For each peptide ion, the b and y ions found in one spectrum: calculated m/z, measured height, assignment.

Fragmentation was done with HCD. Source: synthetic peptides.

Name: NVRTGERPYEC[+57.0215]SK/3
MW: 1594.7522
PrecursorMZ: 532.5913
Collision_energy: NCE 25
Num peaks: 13
147.113 20 y1
234.145 11 y2
392.171 8 y6²⁺
394.175 11 y3
407.220 71 b7²⁺
470.221 22 y7²⁺
537.278 4 b9²⁺
601.799 58 b10²⁺
613.777 16 y10²⁺
657.331 12 b6
681.815 58 b11²⁺
725.331 100 b12²⁺
783.334 33 y6

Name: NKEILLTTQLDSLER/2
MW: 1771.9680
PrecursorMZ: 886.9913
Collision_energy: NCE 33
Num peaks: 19
175.119 19 y1
243.145 42 b2
304.162 4 y2
372.188 68 b3
457.271 6 b8²⁺
485.272 38 b4
504.278 53 y4
598.356 26 b5
619.305 13 y5
711.440 16 b6
732.389 10 y6
812.488 4 b7
860.447 15 y7
961.495 41 y8
1062.543 100 y9
1175.627 79 y10
1288.711 92 y11
1401.795 48 y12
1530.837 34 y13

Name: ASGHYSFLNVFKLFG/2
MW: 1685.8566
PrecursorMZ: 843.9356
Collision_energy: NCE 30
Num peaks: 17
223.108 15 y2
353.157 55 b4
464.287 31 y4
489.227 15 b9²⁺
516.220 44 b5
538.762 16 b10²⁺
603.252 16 b6
611.355 11 y5
676.343 14 b12²⁺
732.885 89 b13²⁺
736.390 14 y12²⁺
750.321 15 b7
806.420 13 b14²⁺
863.405 45 b8
977.448 69 b9
1076.516 100 b10
1223.584 65 b11

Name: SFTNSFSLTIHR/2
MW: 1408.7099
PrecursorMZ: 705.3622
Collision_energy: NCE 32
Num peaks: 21
175.119 27 y1
235.108 49 b2
312.178 35 y2
336.155 15 b3
425.262 22 y3
437.251 3 y7²⁺
450.198 4 b4
480.767 6 y8²⁺
526.310 43 y4
537.230 8 b5
537.788 9 y9²⁺
588.312 22 y10²⁺
639.394 33 y5
661.846 4 y11²⁺
684.299 2 b6
726.426 100 y6
873.494 76 y7
960.526 70 y8
1074.569 55 y9
1175.617 52 y10
1235.605 2 b11

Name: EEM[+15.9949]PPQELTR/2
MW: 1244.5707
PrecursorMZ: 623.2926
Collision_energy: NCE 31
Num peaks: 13
175.119 3 y1
259.092 5 b2
276.167 4 y2
372.206 11 y6²⁺
389.251 5 y3
406.128 7 b3
420.732 60 y7²⁺
494.250 9 y8²⁺
518.293 5 y4
646.352 3 y5
743.405 26 y6
840.457 100 y7
987.493 4 y8